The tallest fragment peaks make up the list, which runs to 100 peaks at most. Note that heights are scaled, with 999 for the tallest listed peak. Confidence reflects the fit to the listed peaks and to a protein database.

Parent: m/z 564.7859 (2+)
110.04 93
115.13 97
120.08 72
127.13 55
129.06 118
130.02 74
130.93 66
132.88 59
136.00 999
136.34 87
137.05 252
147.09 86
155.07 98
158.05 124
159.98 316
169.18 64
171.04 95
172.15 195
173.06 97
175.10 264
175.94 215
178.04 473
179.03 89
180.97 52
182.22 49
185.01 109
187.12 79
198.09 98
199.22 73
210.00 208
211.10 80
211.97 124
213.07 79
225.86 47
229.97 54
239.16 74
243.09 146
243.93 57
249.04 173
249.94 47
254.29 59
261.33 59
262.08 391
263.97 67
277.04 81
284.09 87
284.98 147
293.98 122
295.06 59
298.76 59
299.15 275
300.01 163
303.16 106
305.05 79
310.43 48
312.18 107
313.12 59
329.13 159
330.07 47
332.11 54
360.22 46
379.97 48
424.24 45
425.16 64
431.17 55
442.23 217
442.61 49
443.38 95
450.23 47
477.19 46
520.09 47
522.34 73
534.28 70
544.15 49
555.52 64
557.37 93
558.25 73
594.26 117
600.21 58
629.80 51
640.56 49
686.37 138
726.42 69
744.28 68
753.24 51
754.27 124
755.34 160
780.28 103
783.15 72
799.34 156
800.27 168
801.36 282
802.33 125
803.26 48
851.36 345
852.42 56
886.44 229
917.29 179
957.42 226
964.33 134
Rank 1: [Carbamyl]-QASLEDIPGR 85%
PTMs: carbamylation on the N-terminus | Theoretical neutral mass: 1127.5571 Da | Error: +0.1 ppm | Matched intensity: 19% | Bonds covered: 8 of 9 | Precursor neutral mass: 1127.557 Da | Residues whose order the peaks leave open: P8-G9
What each peak is: y1-NH3 158.05; b1 172.15; y1 175.10; b2 243.09; y3-NH3 or b3-H2O 312.18; y3 329.13; y4-H2O 424.24; y4 442.23; y5 557.37; y6 686.37; y7 799.34; b7 800.27; y8 886.44; y9 957.42

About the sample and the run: Proteolysis: trypsin. These are HCD spectra. Fragment masses are of low resolution, good to about 0.5 m/z.